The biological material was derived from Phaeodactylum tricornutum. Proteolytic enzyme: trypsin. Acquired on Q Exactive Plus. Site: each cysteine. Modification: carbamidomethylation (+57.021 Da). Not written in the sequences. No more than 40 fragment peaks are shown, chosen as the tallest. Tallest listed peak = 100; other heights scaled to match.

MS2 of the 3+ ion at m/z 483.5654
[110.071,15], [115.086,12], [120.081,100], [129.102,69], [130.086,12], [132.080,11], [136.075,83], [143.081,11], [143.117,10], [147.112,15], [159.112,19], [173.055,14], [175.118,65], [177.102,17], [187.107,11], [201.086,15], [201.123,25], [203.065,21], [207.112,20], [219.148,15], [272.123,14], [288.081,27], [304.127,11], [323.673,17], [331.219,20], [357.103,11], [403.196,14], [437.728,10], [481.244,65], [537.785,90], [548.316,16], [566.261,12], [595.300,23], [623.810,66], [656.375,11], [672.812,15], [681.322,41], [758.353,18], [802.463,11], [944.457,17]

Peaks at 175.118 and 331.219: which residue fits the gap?
The spacing of 156.101 matches arginine (R), whose residue mass is 156.101.

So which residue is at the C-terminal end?
Arginine, written R.

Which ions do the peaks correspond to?
159.112 int SV-CO | 173.055 int N(deam)G | 175.118 y1 | 187.107 int SV | 201.123 int IS | 203.065 b2 | 288.081 int N(deam)GD | 323.673 y4^2+ | 331.219 y2 | 357.103 b4-H2O | 437.728 y6^2+ | 481.244 y7^2+ | 537.785 y8^2+ | 595.300 y9^2+ | 623.810 y10^2+ | 672.812 y11-NH3^2+ | 681.322 y11^2+ | 758.353 y5-NH3 | 944.457 y7-NH3

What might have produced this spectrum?
SN(deam)GDISVEWERR
Certainty: 99%